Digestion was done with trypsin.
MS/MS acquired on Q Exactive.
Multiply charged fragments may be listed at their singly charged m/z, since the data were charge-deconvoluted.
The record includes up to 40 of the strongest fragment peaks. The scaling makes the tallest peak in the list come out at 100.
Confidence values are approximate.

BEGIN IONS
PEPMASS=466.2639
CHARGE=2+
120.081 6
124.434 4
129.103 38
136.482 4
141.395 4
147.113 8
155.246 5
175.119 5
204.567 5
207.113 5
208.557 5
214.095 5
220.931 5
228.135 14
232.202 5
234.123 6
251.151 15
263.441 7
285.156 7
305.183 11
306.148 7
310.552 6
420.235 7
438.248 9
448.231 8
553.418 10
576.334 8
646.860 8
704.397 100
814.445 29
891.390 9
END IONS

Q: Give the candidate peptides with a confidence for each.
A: VQGASALSAK
Conf.: confident, 99%

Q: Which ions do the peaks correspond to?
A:
129.103	y1-18
147.113	y1
228.135	b2
285.156	b3
305.183	y3
576.334	y6
704.397	y8
814.445	y9-18